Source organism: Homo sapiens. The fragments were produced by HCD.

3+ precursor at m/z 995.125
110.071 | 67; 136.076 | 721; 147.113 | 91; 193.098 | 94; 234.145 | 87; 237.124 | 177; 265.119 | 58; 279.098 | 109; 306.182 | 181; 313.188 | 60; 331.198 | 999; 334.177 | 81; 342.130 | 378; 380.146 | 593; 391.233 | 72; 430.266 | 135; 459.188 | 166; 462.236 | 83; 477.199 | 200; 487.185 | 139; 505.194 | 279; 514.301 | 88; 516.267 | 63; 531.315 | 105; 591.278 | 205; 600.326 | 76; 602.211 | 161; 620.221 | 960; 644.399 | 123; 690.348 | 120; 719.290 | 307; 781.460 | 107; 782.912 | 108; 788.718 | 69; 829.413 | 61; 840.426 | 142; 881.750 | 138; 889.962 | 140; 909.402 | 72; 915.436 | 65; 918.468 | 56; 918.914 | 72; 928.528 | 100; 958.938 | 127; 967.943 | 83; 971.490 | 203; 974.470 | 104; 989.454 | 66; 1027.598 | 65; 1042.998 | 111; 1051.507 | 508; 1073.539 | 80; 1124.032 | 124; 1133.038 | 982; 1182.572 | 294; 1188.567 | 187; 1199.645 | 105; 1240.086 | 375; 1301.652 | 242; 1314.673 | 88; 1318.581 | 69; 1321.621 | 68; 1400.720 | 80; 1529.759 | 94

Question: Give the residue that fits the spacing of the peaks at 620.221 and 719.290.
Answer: The spacing of 99.069 matches valine (V), whose residue mass is 99.068.

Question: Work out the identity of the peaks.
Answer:
| m/z | ion |
|---|---|
| 147.11 | y1 |
| 234.15 | y2 |
| 331.20 | y3 |
| 430.27 | y4 |
| 531.32 | y5 |
| 644.40 | y6 |
| 781.46 | y7 |
| 391.23 | y7 2+ |
| 928.53 | y8 |
| 1027.60 | y9 |
| 514.30 | y9 2+ |
| 1199.65 | y11 |
| 600.33 | y11 2+ |
| 1314.67 | y12 |
| 782.91 | y14 2+ |
| 840.43 | y15 2+ |
| 889.96 | y16 2+ |
| 971.49 | y17 2+ |
| 1051.51 | y18 2+ |
| 1133.04 | y19 2+ |
| 1182.57 | y20 2+ |
| 1240.09 | y21 2+ |
| 1321.62 | y22 2+ |
| 342.13 | b3 |
| 505.19 | b4 |
| 620.22 | b5 |
| 719.29 | b6 |
| 313.19 | y3-H2O |
| 1043.00 | y18-NH3 2+ |
| 1124.03 | y19-H2O 2+ |
| 487.19 | b4-H2O |
| 602.21 | b5-H2O |
| 1318.58 | b22-NH3 2+ |
| 477.20 | a4 |
| 989.45 | precursor-NH3 3+ |
| 237.12 | int TY-CO |
| 265.12 | int TY |
| 279.10 | int YD |
| 380.15 | int TYD |
| 110.07 | imm H |
| 136.08 | imm Y |

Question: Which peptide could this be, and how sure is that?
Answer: [-17.0265]-QETYDVYC[+57.0215]YVDHLDGDVFHLTVPSK
Confidence: 99%

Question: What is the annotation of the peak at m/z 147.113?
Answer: The ion observed at m/z 147.113 is y1. It represents the last residue (K), charge 1+.

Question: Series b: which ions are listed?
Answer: b3, b4, b5 and b6.

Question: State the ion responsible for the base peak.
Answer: Ion y3 is the peak at m/z 331.198: the last 3 residues (PSK), charge 1+.